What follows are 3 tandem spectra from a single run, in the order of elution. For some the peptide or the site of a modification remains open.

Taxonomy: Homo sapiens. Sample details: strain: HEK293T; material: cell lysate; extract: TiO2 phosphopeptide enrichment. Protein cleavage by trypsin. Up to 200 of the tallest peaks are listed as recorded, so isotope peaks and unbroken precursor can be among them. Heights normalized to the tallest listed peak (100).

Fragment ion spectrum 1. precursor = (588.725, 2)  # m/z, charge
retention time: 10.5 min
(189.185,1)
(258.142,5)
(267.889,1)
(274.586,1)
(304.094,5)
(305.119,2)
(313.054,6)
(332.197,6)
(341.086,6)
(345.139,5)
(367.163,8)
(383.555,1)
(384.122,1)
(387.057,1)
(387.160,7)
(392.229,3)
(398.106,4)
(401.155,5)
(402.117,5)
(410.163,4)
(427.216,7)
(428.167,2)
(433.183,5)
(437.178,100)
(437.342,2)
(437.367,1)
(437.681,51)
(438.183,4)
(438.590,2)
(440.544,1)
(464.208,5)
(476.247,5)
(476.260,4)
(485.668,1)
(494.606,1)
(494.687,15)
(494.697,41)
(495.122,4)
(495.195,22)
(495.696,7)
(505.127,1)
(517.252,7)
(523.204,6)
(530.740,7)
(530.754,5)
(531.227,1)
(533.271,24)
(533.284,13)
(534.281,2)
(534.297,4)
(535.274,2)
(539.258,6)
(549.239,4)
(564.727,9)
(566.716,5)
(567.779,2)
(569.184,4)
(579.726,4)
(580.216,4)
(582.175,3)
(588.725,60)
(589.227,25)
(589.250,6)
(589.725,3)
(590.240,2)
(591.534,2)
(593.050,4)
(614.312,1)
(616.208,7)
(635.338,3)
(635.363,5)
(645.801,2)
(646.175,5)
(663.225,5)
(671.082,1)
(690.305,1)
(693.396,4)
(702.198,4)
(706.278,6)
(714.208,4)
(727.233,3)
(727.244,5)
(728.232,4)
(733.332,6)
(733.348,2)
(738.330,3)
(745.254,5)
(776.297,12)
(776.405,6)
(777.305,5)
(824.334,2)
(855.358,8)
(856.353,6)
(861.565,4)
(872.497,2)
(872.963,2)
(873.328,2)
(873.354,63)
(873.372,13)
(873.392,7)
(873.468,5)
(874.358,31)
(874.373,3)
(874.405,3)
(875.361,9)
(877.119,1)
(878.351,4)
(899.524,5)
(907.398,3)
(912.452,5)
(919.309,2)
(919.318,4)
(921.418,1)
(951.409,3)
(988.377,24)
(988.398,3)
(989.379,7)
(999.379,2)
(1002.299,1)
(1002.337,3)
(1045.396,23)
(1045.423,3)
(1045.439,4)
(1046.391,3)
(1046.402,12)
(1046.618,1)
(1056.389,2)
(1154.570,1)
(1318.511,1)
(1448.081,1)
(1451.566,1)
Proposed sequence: MGDPY(ph)GSGGQK (99%)
Assigned peaks:
m/z 258.142: y2-NH3
m/z 304.094: b3
m/z 332.197: y3
m/z 401.155: b4
m/z 428.167: y8-H2O 2+
m/z 437.178: y8 2+
m/z 437.681: y8 2+ isotope
m/z 438.183: y8 2+ 2nd isotope
m/z 476.247: y5
m/z 494.697: y9 2+
m/z 495.195: y9 2+ isotope
m/z 495.696: y9 2+ 2nd isotope
m/z 523.204: y10 2+
m/z 533.271: y6
m/z 579.726: precursor-H2O 2+
m/z 580.216: precursor-NH3 2+
m/z 588.725: precursor 2+
m/z 589.227: precursor 2+ isotope
m/z 589.725: precursor 2+ 2nd isotope
m/z 776.297: y7
m/z 777.305: y7 isotope
m/z 855.358: y8-H2O
m/z 873.354: y8
m/z 988.377: y9
m/z 989.379: y9 isotope
m/z 1045.396: y10
m/z 1046.391: y10 isotope

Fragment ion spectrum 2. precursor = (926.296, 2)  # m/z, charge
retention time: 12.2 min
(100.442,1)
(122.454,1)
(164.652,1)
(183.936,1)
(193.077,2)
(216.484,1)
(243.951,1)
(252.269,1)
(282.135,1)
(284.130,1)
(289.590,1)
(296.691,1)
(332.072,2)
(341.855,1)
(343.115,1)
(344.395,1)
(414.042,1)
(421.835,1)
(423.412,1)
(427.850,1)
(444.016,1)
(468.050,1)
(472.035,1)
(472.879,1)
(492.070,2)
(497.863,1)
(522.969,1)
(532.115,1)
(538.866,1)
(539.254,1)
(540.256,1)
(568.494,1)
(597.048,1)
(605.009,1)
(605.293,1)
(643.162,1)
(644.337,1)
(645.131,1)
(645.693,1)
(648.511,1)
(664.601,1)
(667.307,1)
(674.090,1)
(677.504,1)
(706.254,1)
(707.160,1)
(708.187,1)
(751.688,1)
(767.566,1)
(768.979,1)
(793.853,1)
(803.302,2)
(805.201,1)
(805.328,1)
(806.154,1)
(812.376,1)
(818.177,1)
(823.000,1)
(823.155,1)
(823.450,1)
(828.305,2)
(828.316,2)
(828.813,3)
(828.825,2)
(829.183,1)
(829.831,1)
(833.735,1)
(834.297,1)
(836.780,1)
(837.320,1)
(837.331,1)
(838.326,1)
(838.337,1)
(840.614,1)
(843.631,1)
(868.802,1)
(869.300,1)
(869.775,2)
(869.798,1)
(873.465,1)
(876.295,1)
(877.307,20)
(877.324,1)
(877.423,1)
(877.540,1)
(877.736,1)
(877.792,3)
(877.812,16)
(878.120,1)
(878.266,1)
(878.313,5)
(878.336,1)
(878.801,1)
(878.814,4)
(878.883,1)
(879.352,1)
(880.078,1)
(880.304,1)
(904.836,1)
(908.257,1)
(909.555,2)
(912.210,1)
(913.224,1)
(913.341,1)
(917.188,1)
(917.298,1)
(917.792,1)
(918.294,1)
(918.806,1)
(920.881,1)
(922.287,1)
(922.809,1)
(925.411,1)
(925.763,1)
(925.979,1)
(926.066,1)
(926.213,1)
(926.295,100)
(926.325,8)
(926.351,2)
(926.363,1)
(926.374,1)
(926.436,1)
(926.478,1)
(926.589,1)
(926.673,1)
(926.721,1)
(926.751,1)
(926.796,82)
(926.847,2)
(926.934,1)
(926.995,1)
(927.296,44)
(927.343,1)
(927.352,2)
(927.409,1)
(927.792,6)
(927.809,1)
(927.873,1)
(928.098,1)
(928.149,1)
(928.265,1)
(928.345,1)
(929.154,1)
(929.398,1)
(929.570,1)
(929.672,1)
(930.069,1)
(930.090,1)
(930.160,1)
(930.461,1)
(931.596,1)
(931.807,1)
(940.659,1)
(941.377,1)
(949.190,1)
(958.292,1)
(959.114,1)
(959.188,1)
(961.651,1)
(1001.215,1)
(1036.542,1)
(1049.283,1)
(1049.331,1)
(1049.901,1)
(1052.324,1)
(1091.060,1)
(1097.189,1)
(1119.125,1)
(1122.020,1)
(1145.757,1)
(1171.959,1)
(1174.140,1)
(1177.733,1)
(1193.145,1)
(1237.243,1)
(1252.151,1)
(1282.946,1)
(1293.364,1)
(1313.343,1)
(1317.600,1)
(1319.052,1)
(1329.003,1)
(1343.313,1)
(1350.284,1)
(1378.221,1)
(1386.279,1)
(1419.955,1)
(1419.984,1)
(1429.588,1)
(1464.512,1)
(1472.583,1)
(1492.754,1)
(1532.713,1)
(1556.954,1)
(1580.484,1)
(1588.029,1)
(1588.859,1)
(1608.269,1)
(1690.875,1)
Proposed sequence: unassigned

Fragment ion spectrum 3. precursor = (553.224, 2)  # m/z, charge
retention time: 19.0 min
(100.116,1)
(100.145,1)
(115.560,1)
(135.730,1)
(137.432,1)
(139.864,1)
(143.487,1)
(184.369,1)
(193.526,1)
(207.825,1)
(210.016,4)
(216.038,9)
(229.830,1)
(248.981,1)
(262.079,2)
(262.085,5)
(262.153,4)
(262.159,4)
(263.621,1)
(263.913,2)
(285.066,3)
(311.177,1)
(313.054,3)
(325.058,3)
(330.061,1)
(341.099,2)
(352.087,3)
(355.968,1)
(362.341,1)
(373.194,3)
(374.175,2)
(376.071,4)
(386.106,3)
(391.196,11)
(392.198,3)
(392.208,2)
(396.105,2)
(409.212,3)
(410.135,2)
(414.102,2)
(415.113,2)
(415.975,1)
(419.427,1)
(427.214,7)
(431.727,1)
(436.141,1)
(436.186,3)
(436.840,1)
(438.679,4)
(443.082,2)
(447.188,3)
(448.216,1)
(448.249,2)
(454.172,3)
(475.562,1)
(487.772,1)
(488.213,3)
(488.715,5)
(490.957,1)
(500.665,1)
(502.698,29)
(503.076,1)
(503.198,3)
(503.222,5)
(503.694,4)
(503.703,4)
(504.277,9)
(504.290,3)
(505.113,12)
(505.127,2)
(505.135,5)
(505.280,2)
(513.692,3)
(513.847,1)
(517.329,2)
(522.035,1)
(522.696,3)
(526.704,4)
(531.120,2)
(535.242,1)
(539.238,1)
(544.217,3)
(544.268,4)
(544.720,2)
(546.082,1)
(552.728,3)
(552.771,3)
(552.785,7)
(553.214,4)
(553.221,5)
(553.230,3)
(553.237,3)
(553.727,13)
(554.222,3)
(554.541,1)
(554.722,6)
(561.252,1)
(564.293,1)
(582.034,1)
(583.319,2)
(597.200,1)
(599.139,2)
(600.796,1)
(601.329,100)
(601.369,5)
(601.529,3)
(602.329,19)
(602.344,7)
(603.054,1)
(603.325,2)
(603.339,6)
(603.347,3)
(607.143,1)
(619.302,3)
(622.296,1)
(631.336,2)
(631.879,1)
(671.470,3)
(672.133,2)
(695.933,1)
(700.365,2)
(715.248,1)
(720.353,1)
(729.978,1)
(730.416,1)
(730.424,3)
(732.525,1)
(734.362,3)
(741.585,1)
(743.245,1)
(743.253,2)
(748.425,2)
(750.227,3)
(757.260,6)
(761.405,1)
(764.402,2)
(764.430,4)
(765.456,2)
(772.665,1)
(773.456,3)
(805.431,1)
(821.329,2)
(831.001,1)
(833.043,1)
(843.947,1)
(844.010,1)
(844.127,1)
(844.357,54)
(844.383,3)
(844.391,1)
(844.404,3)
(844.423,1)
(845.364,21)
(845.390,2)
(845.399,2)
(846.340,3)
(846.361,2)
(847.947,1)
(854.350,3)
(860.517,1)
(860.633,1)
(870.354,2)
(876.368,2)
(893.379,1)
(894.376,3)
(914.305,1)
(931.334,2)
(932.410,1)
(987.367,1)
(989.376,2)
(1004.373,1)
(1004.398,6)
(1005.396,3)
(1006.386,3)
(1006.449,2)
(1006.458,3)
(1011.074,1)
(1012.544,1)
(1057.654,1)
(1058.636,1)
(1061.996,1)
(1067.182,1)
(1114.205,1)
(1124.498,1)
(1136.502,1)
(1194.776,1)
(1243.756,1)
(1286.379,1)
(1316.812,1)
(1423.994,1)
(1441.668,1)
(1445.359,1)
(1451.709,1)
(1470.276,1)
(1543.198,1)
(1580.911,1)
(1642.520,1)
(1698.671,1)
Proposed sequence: TC(cam)Y(ph)PLESR (99%)
Assigned peaks:
m/z 262.085: b2
m/z 262.153: y2
m/z 391.196: y3
m/z 392.198: y3 isotope
m/z 454.172: int Y(ph)PL
m/z 502.698: y7 2+
m/z 503.198: y7 2+ isotope
m/z 504.277: y4
m/z 505.113: b3
m/z 544.217: precursor-H2O 2+
m/z 544.720: precursor-H2O 2+ isotope
m/z 553.221: precursor 2+
m/z 583.319: y5-H2O
m/z 601.329: y5
m/z 602.329: y5 isotope
m/z 715.248: b5
m/z 844.357: y6
m/z 931.334: b7
m/z 987.367: y7-NH3
m/z 1004.398: y7
m/z 1005.396: y7 isotope